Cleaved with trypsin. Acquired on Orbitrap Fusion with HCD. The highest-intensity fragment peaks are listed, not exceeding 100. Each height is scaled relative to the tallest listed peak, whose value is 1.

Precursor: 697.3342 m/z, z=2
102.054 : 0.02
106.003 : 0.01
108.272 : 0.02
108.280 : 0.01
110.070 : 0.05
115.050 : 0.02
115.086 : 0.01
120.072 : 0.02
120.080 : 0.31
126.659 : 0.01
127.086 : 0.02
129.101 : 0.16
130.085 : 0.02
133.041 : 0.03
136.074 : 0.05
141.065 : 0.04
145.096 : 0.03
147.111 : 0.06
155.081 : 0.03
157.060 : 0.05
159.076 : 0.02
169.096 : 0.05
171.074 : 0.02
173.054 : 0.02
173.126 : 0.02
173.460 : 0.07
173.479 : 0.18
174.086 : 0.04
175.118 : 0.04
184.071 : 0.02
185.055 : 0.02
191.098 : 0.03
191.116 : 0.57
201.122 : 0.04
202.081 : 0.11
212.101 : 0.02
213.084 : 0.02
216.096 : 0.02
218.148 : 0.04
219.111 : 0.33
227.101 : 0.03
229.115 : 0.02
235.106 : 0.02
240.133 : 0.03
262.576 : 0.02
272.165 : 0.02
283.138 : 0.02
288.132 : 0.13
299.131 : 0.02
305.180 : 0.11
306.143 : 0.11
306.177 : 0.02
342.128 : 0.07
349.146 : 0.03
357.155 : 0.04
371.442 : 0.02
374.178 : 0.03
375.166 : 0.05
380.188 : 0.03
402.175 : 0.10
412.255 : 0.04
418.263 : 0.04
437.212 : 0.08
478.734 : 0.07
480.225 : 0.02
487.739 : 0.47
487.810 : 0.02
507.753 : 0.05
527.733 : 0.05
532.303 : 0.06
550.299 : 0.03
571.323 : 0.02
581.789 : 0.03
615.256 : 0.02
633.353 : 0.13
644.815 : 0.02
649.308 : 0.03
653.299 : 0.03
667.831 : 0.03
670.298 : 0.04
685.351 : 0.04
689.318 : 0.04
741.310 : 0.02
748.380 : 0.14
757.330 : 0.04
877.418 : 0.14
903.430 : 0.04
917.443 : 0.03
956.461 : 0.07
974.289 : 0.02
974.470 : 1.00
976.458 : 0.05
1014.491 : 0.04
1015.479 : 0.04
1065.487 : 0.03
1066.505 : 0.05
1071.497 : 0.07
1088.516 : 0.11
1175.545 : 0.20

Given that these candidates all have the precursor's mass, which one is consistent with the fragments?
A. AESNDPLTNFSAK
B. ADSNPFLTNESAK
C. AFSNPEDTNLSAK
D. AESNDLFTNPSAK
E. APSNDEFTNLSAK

C.

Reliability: very high
Assignments: 102.054 -> imm(E) | 120.080 -> imm(F) | 129.101 -> y1-H2O | 130.085 -> y1-NH3 | 141.065 -> internal SA-H2O | 147.111 -> y1 | 159.076 -> internal SA | 174.086 -> internal SN-CO | 184.071 -> internal SN-H2O | 191.116 -> a2 | 201.122 -> y2-NH3 | 202.081 -> internal SN | 212.101 -> internal NP | 216.096 -> internal TN | 218.148 -> y2 | 219.111 -> b2 | 227.101 -> internal PE | 235.106 -> internal FS | 288.132 -> b3-H2O | 299.131 -> internal SNP | 305.180 -> y3 | 306.143 -> b3 | 342.128 -> internal PED | 349.146 -> internal FSN | 402.175 -> b4-H2O | 418.263 -> y4 | 478.734 -> y9-H2O++ | 487.739 -> y9++ | 532.303 -> y5 | 633.353 -> y6 | 653.299 -> y12-NH3++ | 670.298 -> internal PEDTNL | 748.380 -> y7 | 877.418 -> y8 | 956.461 -> y9-H2O | 974.470 -> y9 | 1088.516 -> y10 | 1175.545 -> y11